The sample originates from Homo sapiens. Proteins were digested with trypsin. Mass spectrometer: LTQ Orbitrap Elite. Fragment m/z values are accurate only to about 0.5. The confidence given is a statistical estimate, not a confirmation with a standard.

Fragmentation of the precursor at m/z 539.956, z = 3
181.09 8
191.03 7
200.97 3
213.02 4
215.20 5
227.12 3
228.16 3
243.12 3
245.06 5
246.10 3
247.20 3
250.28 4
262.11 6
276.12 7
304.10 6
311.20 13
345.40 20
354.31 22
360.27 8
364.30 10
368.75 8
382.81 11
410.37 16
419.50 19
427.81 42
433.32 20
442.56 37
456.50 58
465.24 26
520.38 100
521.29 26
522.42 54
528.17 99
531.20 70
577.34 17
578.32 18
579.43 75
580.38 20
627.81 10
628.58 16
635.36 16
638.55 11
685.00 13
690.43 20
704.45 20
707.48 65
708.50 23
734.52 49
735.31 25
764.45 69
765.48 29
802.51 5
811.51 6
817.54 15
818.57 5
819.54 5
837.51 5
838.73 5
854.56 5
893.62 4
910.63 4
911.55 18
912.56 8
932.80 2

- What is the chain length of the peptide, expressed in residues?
  It has 14 residues.

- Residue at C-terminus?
  K (lysine).

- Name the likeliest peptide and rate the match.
  GHIIVDEFQNTNVK[Label:2H(4)]
Estimated confidence: 99%

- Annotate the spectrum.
  250.28 = y2, 354.31 = y6^2, 364.30 = y3, 382.81 = b7^2, 427.81 = y7^2, 456.50 = b8^2, 465.24 = y4, 520.38 = b5 or b9^2, 577.34 = b10^2, 579.43 = y5, 580.38 = y5 iso1, 627.81 = b11^2, 635.36 = b6, 685.00 = b12^2, 690.43 = y6-NH3, 707.48 = y6, 708.50 = y6 iso1, 734.52 = b13^2, 764.45 = b7, 765.48 = b7 iso1, 837.51 = y7-NH3, 854.56 = y7, 911.55 = b8, 912.56 = b8 iso1

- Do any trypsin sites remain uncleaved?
  It has none.

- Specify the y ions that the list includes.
  y2, y3, y4, y5, y6 and y7.